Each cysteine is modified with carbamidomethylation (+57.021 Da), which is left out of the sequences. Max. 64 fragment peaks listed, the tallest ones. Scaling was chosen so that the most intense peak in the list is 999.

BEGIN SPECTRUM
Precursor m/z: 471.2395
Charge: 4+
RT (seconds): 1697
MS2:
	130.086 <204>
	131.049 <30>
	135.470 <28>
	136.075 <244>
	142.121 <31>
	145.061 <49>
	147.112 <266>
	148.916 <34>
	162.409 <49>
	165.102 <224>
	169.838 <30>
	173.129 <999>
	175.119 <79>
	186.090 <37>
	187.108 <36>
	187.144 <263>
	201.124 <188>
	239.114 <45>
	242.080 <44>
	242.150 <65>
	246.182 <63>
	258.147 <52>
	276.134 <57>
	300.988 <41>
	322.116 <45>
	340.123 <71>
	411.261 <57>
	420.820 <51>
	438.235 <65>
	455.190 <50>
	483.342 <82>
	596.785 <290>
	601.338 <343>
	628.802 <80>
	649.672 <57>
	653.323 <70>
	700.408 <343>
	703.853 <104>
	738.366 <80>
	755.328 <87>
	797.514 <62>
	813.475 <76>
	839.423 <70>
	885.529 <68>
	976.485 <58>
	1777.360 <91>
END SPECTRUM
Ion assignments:
* 130.086 = y_1-NH3
* 136.075 = imm Y
* 147.112 = y_1
* 173.129 = a_2
* 201.124 = b_2
* 239.114 = int. HT
* 258.147 = y_2-NH3
* 276.134 = int. FQ
* 438.235 = y_3
* 455.190 = int. SEHT
* 596.785 = y_10^2
* 653.323 = y_11^2
* 703.853 = y_12^2
* 738.366 = y_6
* 839.423 = y_7
* 976.485 = y_8
Proposed peptide: SLFQTISEHTKGDYQK
Confidence: very strong
Theoretical neutral mass: 1880.9268 Da; Cleavages seen: 9 of 15; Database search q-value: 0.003; From protein: Annexin (LOC106561857, A0ABM3CDB3); Position in protein: 347-362; Stretches of unproven order: S1-L2, F3-Q4, S7-E8, K11-D13, Y14-Q15

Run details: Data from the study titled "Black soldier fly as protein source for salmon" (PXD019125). The sample analysed here came from Salmo salar. Digestion of the proteins employed trypsin. Spectra were recorded on Q Exactive using HCD fragmentation.